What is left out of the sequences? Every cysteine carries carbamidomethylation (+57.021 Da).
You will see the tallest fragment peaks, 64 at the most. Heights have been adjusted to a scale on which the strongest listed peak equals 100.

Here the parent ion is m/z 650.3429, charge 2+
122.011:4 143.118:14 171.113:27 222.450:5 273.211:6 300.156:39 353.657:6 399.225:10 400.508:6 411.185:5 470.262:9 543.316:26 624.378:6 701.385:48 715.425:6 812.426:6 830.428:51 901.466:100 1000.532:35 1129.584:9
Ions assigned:
y5 543.316
y7 +GT 701.385
y8 +E 830.428
y9 +A 901.466
y10 +V 1000.532
y11 +E 1129.584
b2 +GL 171.113
b3 +E 300.156
b4 +V 399.225
b5 +A 470.262
a2 143.118
First choice: GLEVAEGTPEVAK (prob. 99%)
Modified residues: none | Chemical formula: C56H94N14O21 | Precursor mass error: -0.4 ppm | Explained intensity: 88% | Bond coverage: 6 of 12 | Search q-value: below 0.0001 | Protein: Isocitrate dehydrogenase [NADP] (icd2, A0A0D8FUQ2) | Location: 149-161 | Taxon: Ferrimicrobium acidiphilum | Observed mass: 1298.671 Da | Cleavage: one end was not made by the enzyme

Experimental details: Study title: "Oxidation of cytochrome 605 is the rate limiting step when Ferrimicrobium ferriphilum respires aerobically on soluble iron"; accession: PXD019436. In terms of species, the sample is from Ferrimicrobium acidiphilum DSM 19497. Enzyme used for proteolysis: trypsin. These are HCD spectra acquired on Orbitrap Fusion.